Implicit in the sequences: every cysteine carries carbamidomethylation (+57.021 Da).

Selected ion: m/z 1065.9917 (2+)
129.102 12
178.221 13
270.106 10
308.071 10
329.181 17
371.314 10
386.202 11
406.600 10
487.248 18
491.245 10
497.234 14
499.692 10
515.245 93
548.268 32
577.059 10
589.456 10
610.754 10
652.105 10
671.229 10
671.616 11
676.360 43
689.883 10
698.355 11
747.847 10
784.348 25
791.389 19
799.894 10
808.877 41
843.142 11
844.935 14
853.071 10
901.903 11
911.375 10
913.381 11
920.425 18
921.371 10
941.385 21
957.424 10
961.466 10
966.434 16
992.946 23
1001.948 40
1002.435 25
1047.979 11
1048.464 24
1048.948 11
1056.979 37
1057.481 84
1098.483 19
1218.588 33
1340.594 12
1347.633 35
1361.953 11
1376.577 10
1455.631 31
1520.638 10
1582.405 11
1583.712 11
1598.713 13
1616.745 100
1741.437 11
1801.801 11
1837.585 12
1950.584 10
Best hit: KAEGEPGDEGQLEDKGSQEK (99%)
Modified residues: none; Elemental formula: C86H139N25O38; Theoretical neutral mass: 2129.9713 Da; Error: -1.1 ppm; Explained intensity: 68%; Bond coverage: 14 of 19; Neutral mass: 2129.969 Da
Assigned peaks: 1616.745 y15, 515.245 b5, 1057.481 precursor-NH3(2+), 676.360 y6, 808.877 y15(2+), 1001.948 y19(2+), 1056.979 precursor-H2O(2+), 1347.633 y12, 1218.588 y11, 548.268 y5, 1455.631 b14, 784.348 b8, 992.946 b19(2+), 1098.483 b11, 791.389 y7, 920.425 y8, 487.248 a5, 329.181 b3, 966.434 y18(2+), 497.234 b5-H2O, 1598.713 y15-H2O, 1340.594 b13, 129.102 y1-H2O, 386.202 b4, 913.381 b9, 1583.712 b15, 901.903 y17(2+), 270.106 internal-PGD, 491.245 y4, 957.424 y18-H2O(2+)

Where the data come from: Recorded for this sample: run type: standard. Ion dissociation was performed by HCD. Material: synthetic peptides.